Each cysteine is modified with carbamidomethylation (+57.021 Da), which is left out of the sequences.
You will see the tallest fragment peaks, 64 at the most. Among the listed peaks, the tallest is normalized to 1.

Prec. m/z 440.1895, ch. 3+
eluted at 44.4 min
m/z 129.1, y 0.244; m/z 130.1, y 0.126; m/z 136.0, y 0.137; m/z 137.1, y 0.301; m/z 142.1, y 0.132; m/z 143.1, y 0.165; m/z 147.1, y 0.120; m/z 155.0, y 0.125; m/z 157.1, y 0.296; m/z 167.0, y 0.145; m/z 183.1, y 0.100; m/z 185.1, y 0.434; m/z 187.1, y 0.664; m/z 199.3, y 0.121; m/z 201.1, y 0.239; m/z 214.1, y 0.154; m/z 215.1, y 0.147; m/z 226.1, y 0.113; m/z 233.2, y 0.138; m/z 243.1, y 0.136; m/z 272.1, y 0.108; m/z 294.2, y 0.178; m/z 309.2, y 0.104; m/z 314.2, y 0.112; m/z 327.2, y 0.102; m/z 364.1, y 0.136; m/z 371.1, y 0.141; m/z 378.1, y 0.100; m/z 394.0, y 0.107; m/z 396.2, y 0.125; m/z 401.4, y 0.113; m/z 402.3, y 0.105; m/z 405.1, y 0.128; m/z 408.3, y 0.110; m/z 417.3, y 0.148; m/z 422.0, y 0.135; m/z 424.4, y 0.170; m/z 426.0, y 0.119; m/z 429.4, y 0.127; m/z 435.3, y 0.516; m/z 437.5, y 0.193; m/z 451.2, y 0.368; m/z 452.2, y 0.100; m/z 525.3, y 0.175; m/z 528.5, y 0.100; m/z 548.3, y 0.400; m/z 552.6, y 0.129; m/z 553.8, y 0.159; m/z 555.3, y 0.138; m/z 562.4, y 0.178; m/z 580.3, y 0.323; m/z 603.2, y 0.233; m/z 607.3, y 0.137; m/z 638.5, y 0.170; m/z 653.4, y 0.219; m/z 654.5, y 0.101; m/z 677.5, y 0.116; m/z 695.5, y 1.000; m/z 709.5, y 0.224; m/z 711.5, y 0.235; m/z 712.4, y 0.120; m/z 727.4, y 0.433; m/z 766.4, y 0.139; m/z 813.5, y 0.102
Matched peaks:
y(1): 185.1
y(2): 314.2
y(3): 451.2
y(4): 580.3
y(5): 727.4
y(5)++: 364.1
a(2): 187.1
y(3) isotope: 452.2
Match: DVDDFFEHER(+10.01)
Posterior probability: 0.99
Modifications: a heavy SILAC label on R10; Calculated mass: 1317.5501 Da; Mass error: -2.6 ppm; Matched intensity: 21%; Cleavages seen: 5 of 9; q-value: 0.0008; Source protein: Sorting nexin-6 (SNX6, Q9UNH7); Residues: 205-214; Precursor neutral mass: 1317.547 Da; Residues the ladder does not order: D1-F5

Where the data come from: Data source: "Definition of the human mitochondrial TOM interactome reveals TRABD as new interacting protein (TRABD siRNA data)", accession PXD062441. The sample was prepared from Homo sapiens. The sample: strain: HEK293 Flp-In T-REx; material: whole cell lysate; medium: SILAC DMEM high glucose with 10% dialyzed FBS; time: 72 h after siRNA transfection; silac mix: TRABD siRNA versus non-targeting siRNA. Proteolytic enzyme: trypsin. Note that the data were acquired on Orbitrap Ascend with HCD fragmentation. Expect fragment mass errors of up to 0.5 m/z.